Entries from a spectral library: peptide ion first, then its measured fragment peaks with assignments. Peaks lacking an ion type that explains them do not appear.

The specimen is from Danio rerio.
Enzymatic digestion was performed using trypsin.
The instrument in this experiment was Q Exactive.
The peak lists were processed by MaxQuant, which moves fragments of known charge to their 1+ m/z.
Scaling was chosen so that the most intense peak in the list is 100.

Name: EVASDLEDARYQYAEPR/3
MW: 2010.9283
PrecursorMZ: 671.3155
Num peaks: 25
101.071 8 immonium Q
102.055 9 a1
131.081 8 int. AS-28
136.076 24 immonium Y
141.066 4 int. AS-18
159.077 7 int. AS
171.112 3 int. VA
175.118 7 y1
187.071 4 int. DA
201.123 60 a2
211.107 15 b2-18
229.118 16 b2
255.145 8 y2-17
256.093 5 int. ASD-18
272.172 56 y2
274.104 6 int. ASD
282.144 13 b3-18
883.409 5 y15-18^2
1153.576 49 y9
1268.605 34 y10
1397.641 35 y11
1510.729 47 y12
1625.751 34 y13
1712.784 57 y14
1783.823 100 y15
P(correct): 99%